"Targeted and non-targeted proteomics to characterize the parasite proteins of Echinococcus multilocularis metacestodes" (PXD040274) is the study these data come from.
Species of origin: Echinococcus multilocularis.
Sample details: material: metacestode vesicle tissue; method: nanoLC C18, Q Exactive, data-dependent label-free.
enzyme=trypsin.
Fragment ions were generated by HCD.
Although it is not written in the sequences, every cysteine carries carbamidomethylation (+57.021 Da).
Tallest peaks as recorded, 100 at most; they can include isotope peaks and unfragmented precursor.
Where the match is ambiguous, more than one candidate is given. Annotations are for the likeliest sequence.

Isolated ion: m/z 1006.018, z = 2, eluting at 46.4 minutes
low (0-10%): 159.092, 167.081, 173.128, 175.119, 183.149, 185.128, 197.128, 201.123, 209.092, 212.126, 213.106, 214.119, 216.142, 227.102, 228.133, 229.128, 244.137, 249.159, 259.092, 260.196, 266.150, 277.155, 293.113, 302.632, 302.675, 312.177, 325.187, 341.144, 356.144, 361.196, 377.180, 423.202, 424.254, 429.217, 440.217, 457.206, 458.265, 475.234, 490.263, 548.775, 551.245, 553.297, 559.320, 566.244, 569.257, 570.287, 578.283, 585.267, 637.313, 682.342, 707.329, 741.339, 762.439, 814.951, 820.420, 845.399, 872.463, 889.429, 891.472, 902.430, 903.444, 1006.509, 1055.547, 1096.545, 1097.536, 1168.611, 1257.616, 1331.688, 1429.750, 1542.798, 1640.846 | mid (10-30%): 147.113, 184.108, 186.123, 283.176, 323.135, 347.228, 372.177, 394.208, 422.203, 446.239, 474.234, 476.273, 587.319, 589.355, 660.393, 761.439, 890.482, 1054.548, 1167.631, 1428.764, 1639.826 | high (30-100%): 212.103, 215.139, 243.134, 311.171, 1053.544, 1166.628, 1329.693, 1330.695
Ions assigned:
147.11  y1
173.13  int(SL-CO)
184.11  int(PN-CO)
185.13  int(AL)
186.12  int(NV-CO)
201.12  int(SL)
209.09  int(EP-H2O)
212.10  int(PN)
213.11  int(PN) isotope
214.12  int(NV)
215.14  a2
216.14  a2 isotope
227.10  int(EP)
243.13  b2
244.14  b2 isotope
249.16  int(YL-CO)
259.09  int(EE)
260.20  y2
277.16  int(YL)
293.11  int(YE)
311.17  int(PNV)
312.18  int(PNV) isotope
323.14  int(EPN-H2O)
341.14  int(EPN)
347.23  y3
356.14  int(EEP)
372.18  b3
377.18  int(NVY)
440.22  int(YLY)
458.27  y4-H2O
474.23  int(PNVY)
475.23  int(PNVY) isotope
476.27  y4
490.26  int(NVYL)
566.24  b5-NH3
569.26  int(YLYE)
587.32  int(PNVYL)
589.36  y5
660.39  y6
682.34  b6
761.44  y7
762.44  y7 isotope
845.40  b7
872.46  y8-H2O
890.48  y8
1053.54  y9
1054.55  y9 isotope
1055.55  y9 2nd isotope
1166.63  y10
1167.63  y10 isotope
1329.69  y11
1330.70  y11 isotope
1331.69  y11 2nd isotope
1428.76  y12
1542.80  y13
Plausible peptides:
* LEEPNVYLYETALESLK | 0.99
Mods: none
Molecular formula: C92H143N19O31
Intensity explained: 75%
Precursor neutral mass: 2010.021 Da
Order not shown by the fragments: L1-E2